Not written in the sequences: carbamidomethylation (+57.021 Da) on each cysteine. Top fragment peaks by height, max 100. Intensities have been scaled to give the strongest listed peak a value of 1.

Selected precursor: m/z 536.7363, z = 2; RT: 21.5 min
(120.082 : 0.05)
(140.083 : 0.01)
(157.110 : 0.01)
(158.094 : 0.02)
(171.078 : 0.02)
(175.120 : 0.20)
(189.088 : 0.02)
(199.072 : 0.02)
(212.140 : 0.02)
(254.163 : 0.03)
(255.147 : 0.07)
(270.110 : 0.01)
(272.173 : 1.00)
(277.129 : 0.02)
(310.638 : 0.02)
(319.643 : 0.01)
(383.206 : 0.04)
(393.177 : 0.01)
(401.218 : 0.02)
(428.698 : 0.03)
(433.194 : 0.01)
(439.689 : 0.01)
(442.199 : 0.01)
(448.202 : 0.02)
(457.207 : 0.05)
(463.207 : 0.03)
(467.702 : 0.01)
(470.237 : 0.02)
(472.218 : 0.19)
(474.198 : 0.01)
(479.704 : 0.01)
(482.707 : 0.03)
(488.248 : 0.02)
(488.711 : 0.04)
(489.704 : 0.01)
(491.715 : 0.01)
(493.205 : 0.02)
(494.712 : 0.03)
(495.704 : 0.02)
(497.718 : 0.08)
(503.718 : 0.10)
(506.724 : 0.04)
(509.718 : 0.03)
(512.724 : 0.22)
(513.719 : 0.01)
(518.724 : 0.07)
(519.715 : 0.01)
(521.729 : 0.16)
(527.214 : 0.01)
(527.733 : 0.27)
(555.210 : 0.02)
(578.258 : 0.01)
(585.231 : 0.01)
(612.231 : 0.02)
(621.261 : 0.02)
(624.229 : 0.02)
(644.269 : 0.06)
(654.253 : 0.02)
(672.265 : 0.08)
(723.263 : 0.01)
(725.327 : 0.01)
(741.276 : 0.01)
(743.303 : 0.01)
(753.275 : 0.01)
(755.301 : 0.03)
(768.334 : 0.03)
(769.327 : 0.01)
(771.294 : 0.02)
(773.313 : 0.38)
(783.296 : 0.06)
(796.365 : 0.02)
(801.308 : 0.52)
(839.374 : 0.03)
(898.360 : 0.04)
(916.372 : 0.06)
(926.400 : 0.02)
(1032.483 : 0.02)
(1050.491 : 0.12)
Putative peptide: no confident match
Neutral mass: 1071.458 Da

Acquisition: Protease: trypsin. MS instrument: Orbitrap Exploris 480 | fragmentation: HCD.